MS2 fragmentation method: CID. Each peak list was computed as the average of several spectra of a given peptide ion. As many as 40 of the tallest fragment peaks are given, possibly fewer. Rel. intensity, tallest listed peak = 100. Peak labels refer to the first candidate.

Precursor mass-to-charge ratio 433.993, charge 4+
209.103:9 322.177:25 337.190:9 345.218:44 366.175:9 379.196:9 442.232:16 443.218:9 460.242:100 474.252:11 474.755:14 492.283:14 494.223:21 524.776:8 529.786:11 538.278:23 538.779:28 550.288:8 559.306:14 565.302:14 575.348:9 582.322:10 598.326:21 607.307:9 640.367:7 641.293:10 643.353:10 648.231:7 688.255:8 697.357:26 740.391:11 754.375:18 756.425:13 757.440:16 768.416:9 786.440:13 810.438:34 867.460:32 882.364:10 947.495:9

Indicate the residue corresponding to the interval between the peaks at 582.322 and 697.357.
Measured gap 115.035 versus residue mass 115.027: a match to aspartate (D).

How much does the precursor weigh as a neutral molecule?
Neutral mass = 4 × (m/z − 1.00728) = 1731.943 Da.

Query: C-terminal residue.
It is arginine (R).

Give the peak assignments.
| m/z | ion |
|---|---|
| 209.103 | b2 |
| 322.177 | b3 |
| 345.218 | y3 |
| 366.175 | DLH internal |
| 379.196 | LHQ internal |
| 442.232 | y4-H2O |
| 443.218 | y4-NH3 |
| 460.242 | y4 |
| 474.252 | b8^2+ |
| 494.223 | DLHQ internal |
| 538.278 | b9^2+ |
| 538.779 | b9^2+ isotope |
| 559.306 | y5 |
| 582.322 | b5 |
| 640.367 | y6-H2O |
| 697.357 | b6 |
| 768.416 | y7-H2O |
| 786.440 | y7 |
| 810.438 | b7 |
| 947.495 | b8 |

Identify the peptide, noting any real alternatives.
AHLLFDLHQVVDGLR (confident, 99%)

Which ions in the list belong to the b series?
b2, b3, b5, b6, b7, b8 and b9.

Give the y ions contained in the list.
y3, y4, y5 and y7.

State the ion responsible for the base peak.
m/z 460.242 is due to y4, that is, the last 4 residues (DGLR), charge 1+.